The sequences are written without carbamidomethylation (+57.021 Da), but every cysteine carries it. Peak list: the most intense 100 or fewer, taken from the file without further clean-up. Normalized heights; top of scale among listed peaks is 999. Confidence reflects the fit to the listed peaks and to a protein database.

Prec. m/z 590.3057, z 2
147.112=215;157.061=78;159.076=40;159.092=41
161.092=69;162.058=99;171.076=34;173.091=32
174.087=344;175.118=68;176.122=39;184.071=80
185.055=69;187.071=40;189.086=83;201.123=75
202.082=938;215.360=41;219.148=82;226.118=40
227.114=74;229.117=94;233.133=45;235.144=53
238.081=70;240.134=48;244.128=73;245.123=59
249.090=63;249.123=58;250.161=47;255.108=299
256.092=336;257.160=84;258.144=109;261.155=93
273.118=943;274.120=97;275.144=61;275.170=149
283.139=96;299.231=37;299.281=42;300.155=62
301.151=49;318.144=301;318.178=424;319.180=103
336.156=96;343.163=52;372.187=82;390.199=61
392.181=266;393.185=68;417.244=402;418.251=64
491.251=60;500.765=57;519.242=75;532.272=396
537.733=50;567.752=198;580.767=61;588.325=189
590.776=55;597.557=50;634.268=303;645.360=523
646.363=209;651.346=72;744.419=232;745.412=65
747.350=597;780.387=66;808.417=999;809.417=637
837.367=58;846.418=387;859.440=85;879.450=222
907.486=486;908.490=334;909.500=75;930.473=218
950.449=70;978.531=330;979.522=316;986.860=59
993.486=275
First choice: NSAVYLDVGNK
P(correct): 99%
Also possible: none
Mods: none
Molecular formula: C51H82N14O18
Mass error: +3.1 ppm
Bond coverage: 9 of 10
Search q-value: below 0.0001
Organism: Bdellovibrio bacteriovorus
Measured neutral mass: 1178.597 Da
Ions assigned: 147.112 (y1); 159.076 (int(SA)); 174.087 (a2); 184.071 (b2-H2O); 185.055 (b2-NH3); 201.123 (int(LD-CO)); 202.082 (b2); 229.117 (int(LD)); 240.134 (int(SAV-H2O)); 244.128 (y2-NH3); 245.123 (a3); 255.108 (b3-H2O); 256.092 (b3-NH3); 258.144 (int(SAV)); 261.155 (y2); 273.118 (b3); 274.120 (b3 13C); 301.151 (y3-NH3); 318.178 (y3); 319.180 (y3 13C); 372.187 (b4); 392.181 (int(YLD)); 393.185 (int(YLD) 13C); 417.244 (y4); 418.251 (y4 13C); 491.251 (int(VYLD)); 532.272 (y5); 645.360 (y6); 646.363 (y6 13C); 808.417 (y7); 809.417 (y7 13C); 907.486 (y8); 908.490 (y8 13C); 909.500 (y8 13C2); 978.531 (y9)
Apparently also in the isolation window: STFVIDEDQK/2 at m/z 591.29, with 189.086 (b2); 275.170 (y2); 336.156 (b3); 390.199 (y3); 519.242 (y4); 634.268 (y5); 747.350 (y6); 846.418 (y7); 993.486 (y8)

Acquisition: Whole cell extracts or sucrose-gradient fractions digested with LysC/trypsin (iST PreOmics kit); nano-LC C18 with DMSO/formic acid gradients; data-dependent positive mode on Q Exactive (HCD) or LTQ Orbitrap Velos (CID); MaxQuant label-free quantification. Conditions of this sample: organism: Bdellovibrio bacteriovorus; material: cells; extract: whole cell extract; method: Q Exactive, HCD, 120 min gradient. Protein cleavage by trypsin. The spectra were recorded with HCD fragmentation.